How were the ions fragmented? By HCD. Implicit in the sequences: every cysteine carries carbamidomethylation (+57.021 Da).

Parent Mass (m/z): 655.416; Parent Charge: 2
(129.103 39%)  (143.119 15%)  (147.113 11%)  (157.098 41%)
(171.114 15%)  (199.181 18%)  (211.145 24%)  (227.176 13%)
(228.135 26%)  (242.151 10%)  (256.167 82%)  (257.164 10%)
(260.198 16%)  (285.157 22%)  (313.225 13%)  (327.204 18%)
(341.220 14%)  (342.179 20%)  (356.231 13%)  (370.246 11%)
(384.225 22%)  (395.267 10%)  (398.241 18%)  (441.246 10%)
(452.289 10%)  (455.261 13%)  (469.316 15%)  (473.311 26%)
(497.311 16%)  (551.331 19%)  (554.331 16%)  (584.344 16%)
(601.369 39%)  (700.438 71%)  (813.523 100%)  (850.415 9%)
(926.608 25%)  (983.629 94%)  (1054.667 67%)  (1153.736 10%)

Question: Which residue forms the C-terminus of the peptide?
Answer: That is lysine (K).

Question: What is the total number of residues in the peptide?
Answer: The peptide has 13 residues.

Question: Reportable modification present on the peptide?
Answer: None to report.

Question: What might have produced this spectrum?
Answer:
#1 GVVAGILVQNVLK (firm)

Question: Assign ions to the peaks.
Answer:
m/z 129.103: a2
m/z 143.119: internal VA-CO
m/z 147.113: y1
m/z 157.098: b2
m/z 171.114: internal VA
m/z 199.181: internal IL-CO
m/z 227.176: internal IL
m/z 228.135: internal VQ
m/z 242.151: internal AGI
m/z 256.167: b3
m/z 260.198: y2
m/z 327.204: b4
m/z 341.220: internal LVQ
m/z 342.179: internal VQN
m/z 356.231: a5
m/z 384.225: b5
m/z 441.246: internal VQNV
m/z 455.261: internal LVQN
m/z 469.316: a6
m/z 473.311: y4
m/z 497.311: b6
m/z 584.344: y5-NH3
m/z 601.369: y5
m/z 700.438: y6
m/z 813.523: y7
m/z 926.608: y8
m/z 983.629: y9
m/z 1054.667: y10
m/z 1153.736: y11

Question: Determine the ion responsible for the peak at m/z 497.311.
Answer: m/z 497.311 is due to b6, that is, the first 6 residues (GVVAGI), charge 1+.

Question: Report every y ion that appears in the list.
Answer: y1, y2, y4, y5, y6, y7, y8, y9, y10 and y11.